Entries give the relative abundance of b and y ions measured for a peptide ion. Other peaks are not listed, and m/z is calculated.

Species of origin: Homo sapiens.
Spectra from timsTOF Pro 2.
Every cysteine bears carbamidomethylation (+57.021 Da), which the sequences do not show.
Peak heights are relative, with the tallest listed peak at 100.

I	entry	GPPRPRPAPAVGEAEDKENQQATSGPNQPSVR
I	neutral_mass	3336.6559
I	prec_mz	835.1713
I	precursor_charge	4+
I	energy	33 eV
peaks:
458.272, 79 (y4)
548.822, 100 (b11(2+))
685.345, 40 (y13(2+))
797.426, 15 (y7)
799.408, 49 (b16(2+))
854.448, 50 (y8)
927.977, 14 (b18(2+))
941.480, 46 (y9)
1042.528, 14 (y10)
1113.565, 36 (y11)
1241.623, 17 (y12)

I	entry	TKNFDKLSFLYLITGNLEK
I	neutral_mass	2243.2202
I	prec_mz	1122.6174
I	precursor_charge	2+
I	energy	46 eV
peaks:
491.261, 52 (b4)
560.304, 60 (y5)
606.288, 100 (b5)
661.352, 72 (y6)
774.436, 15 (y7)
847.467, 40 (b7)
887.520, 37 (y8)
1050.583, 15 (y9)
1081.568, 38 (b9)
1194.652, 17 (b10)
1397.767, 15 (y12)
1583.883, 17 (b13)

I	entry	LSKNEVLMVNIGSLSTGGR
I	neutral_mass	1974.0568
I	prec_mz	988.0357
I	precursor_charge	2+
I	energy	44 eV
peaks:
289.162, 40 (y3)
477.242, 69 (y5)
572.304, 100 (b5)
590.326, 76 (y6)
671.372, 63 (b6)
677.358, 71 (y7)
734.379, 31 (y8)
784.456, 50 (b7)
847.463, 12 (y9)
915.497, 27 (b8)
961.506, 54 (y10)
1014.565, 12 (b9)
1060.575, 31 (y11)
1128.608, 12 (b10)
1191.615, 13 (y12)
1304.699, 44 (y13)
1403.767, 13 (y14)
1686.909, 26 (b16)

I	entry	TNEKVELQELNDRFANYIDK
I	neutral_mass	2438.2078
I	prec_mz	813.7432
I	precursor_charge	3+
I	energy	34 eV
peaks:
216.098, 30 (b2)
262.140, 39 (y2)
345.140, 80 (b3)
351.177, 20 (b6(2+))
375.224, 23 (y3)
473.235, 46 (b4)
513.772, 58 (y8(2+))
538.287, 10 (y4)
571.285, 30 (y9(2+))
572.304, 98 (b5)
592.812, 30 (b10(2+))
628.307, 9 (y10(2+))
649.833, 35 (b11(2+))
652.330, 46 (y5)
684.849, 99 (y11(2+))
701.346, 33 (b6)
749.370, 48 (y12(2+))
813.400, 61 (y13(2+))
814.430, 19 (b7)
869.942, 46 (y14(2+))
870.436, 53 (y7)
894.450, 39 (b15(2+))
934.463, 55 (y15(2+))
942.489, 18 (b8)
951.471, 40 (b16(2+))
983.997, 100 (y16(2+))
1026.537, 17 (y8)
1033.003, 37 (b17(2+))
1048.045, 35 (y17(2+))
1071.532, 17 (b9)
1089.545, 31 (b18(2+))
1112.566, 17 (y18(2+))
1147.058, 38 (b19(2+))
1184.616, 15 (b10)
1413.686, 34 (b12)

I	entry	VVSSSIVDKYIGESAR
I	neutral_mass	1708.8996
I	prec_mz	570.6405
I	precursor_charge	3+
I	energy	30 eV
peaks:
333.188, 73 (y3)
460.240, 14 (b5)
462.231, 97 (y4)
519.252, 52 (y5)
569.299, 100 (y10(2+))
596.335, 14 (b11(2+))
625.841, 39 (y11(2+))
632.336, 34 (y6)
669.357, 30 (y12(2+))
712.873, 77 (y13(2+))
756.389, 81 (y14(2+))
768.401, 49 (b15(2+))
787.420, 57 (b8)
795.400, 35 (y7)
805.923, 83 (y15(2+))
923.495, 30 (y8)
1038.521, 36 (y9)
1078.578, 83 (b10)
1137.590, 69 (y10)
1250.674, 22 (y11)
1337.706, 42 (y12)

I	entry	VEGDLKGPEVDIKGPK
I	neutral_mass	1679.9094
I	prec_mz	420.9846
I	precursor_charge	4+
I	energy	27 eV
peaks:
286.140, 100 (b3)
301.187, 76 (y3)
429.282, 59 (y4)
491.782, 28 (y9(2+))
542.366, 58 (y5)
584.340, 28 (y11(2+))
657.393, 21 (y6)
756.461, 61 (y7)
1039.578, 42 (y10)

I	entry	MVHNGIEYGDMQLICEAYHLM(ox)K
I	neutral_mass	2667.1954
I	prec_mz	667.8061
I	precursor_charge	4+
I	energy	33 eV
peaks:
294.148, 36 (y2)
407.232, 64 (y3)
482.218, 62 (b4)
501.229, 23 (b9(2+))
534.236, 100 (y8(2+))
539.240, 9 (b5)
544.291, 28 (y4)
590.778, 21 (y9(2+))
652.324, 32 (b6)
707.354, 26 (y5)
711.349, 9 (y11(2+))
778.392, 11 (y6)
781.366, 42 (b7)
1067.465, 34 (y8)
1180.549, 11 (y9)
1293.633, 44 (y10)
1488.661, 22 (b13)

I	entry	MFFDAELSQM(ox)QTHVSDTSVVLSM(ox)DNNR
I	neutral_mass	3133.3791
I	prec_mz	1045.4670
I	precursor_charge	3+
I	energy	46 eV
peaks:
279.116, 34 (b2)
403.205, 15 (y3)
426.185, 23 (b3)
541.212, 15 (b4)
612.249, 22 (b5)
626.304, 15 (y11(2+))
665.267, 35 (y5)
727.333, 100 (y13(2+))
741.291, 78 (b6)
752.299, 69 (y6)
845.397, 91 (y15(2+))
854.375, 15 (b7)
865.383, 18 (y7)
895.921, 32 (y16(2+))
964.452, 95 (y8)
1069.466, 75 (b9)
1135.509, 42 (b20(2+))
1141.013, 62 (y20(2+))
1150.552, 68 (y10)
1197.555, 17 (y21(2+))
1262.076, 58 (y22(2+))
1309.085, 82 (b23(2+))
1344.560, 31 (b11)
1355.108, 43 (y24(2+))
1428.642, 69 (y25(2+))

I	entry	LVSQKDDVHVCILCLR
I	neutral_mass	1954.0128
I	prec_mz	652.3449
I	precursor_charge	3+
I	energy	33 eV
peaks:
417.720, 84 (y6(2+))
448.234, 51 (y3)
511.767, 53 (b9(2+))
535.784, 72 (y8(2+))
561.318, 31 (y4)
585.318, 72 (y9(2+))
642.831, 32 (y10(2+))
671.372, 100 (b6)
674.402, 12 (y5)
764.392, 15 (y12(2+))
834.416, 60 (b14(2+))
834.432, 40 (y6)
885.468, 27 (b8)
921.472, 17 (y15(2+))
933.501, 67 (y7)
1022.527, 49 (b9)
1070.560, 12 (y8)
1169.628, 59 (y9)
1394.710, 12 (b12)
1399.682, 12 (y11)